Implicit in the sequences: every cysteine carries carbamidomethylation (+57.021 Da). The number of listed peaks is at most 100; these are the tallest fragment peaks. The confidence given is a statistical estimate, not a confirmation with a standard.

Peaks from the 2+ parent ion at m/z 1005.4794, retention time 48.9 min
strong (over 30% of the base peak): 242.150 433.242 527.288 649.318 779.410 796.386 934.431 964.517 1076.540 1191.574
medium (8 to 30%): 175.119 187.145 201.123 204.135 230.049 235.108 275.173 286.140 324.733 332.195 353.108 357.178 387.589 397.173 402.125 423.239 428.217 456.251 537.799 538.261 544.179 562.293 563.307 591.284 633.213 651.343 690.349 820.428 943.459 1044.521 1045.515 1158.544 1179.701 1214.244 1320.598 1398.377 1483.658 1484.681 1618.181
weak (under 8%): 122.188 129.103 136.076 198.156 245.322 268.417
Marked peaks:
136.076,imm(Y)
175.119,y1
242.150,internal-GAL
357.178,internal-DLQ
423.239,y3
428.217,internal-DLQA
456.251,b4
527.288,b5
538.261,y4
651.343,y5
690.349,b6
779.410,y7
934.431,b8
1076.540,y10
1191.574,y11
1320.598,y12
1483.658,y13
Proposed peptide: VDLQAYEDPAQ[+0.9840]GALDFTR - very high, 99%
PTMs: deamidation on Q11 | Monoisotopic mass: 2008.9378 Da | Mass error: +3.2 ppm | Explained intensity: 45% | Protein: Ephrin type-A receptor 1 (EPHA1, P21709) | Residues: 600-617 | Neutral mass: 2008.944 Da | Residues whose order the peaks leave open: V1-Q4, P9-Q11, G12-A13, F16-T17

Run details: The sample is from Homo sapiens. The data were collected using HCD fragmentation.